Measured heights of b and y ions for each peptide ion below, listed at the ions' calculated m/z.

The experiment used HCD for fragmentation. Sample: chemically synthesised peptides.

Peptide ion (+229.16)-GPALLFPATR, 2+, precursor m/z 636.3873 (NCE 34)
```
[1097.66, 0.120] "b9"
[996.61, 0.110] "b8"
[985.58, 0.350] "y9"
[925.57, 0.010] "b7"
[888.53, 0.040] "y8"
[828.52, 0.750] "b6"
[817.49, 0.100] "y7"
[704.41, 0.210] "y6"
[681.45, 0.880] "b5"
[591.32, 0.220] "y5"
[568.37, 0.610] "b4"
[493.30, 0.030] "y9++"
[455.28, 0.230] "b3"
[444.26, 0.350] "y4"
[347.20, 0.030] "y3"
[287.19, 0.870] "b1"
[276.17, 0.090] "y2"
[175.12, 1.000] "y1"
```

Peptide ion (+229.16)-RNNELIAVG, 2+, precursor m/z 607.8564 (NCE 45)
```
[1040.60, 0.060] "b7"
[969.57, 0.080] "b6"
[856.48, 0.240] "b5"
[743.40, 0.300] "b4"
[715.40, 0.070] "y7"
[614.36, 0.030] "b3"
[520.81, 0.170] "b7++"
[485.29, 0.320] "b6++"
[428.75, 0.640] "b5++"
[386.27, 0.030] "b1"
[372.20, 1.000] "b4++"
[175.11, 0.070] "y2"
```

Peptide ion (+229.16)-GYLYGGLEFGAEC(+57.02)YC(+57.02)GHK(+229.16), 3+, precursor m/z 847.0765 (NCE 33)
```
[1486.74, 0.100] "b12"
[1310.58, 0.090] "y9"
[1286.66, 0.120] "b10"
[1229.64, 0.120] "b9"
[1182.52, 0.140] "y7"
[1082.57, 0.690] "b8"
[1053.48, 0.290] "y6"
[953.53, 0.390] "b7"
[893.45, 0.370] "y5"
[840.45, 0.710] "b6"
[783.42, 0.280] "b5"
[730.39, 0.450] "y4"
[729.33, 0.210] "y10++"
[726.40, 0.270] "b4"
[655.79, 0.230] "y9++"
[627.28, 0.090] "y8++"
[591.77, 0.110] "y7++"
[570.36, 0.640] "y3"
[563.34, 0.320] "b3"
[527.24, 0.370] "y6++"
[513.33, 0.370] "y2"
[450.26, 0.160] "b2"
[447.23, 0.230] "y5++"
[376.28, 1.000] "y1"
[365.70, 0.280] "y4++"
[285.68, 0.080] "y3++"
[257.17, 0.190] "y2++"
```

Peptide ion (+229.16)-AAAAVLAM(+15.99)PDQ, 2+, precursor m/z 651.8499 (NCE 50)
```
[797.51, 0.020] "b7"
[726.47, 0.100] "b6"
[613.39, 0.550] "b5"
[514.32, 1.000] "b4"
[443.28, 0.560] "b3"
[372.24, 0.280] "b2"
[359.16, 0.070] "y3"
[301.21, 0.180] "b1"
[262.10, 0.210] "y2"
[147.08, 0.170] "y1"
```

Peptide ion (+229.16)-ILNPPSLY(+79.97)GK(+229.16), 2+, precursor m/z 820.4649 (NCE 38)
```
[1297.68, 0.020] "y9"
[1184.59, 0.040] "y8"
[1070.55, 0.480] "y7"
[973.50, 0.260] "y6"
[964.60, 0.020] "b7"
[876.44, 0.240] "y5"
[789.41, 0.090] "y4"
[676.33, 0.150] "y3"
[667.43, 0.070] "b4"
[570.38, 1.000] "b3"
[535.78, 0.280] "y7++"
[487.25, 0.080] "y6++"
[456.34, 0.590] "b2"
[433.30, 0.200] "y2"
[376.28, 0.190] "y1"
[343.25, 0.870] "b1"
```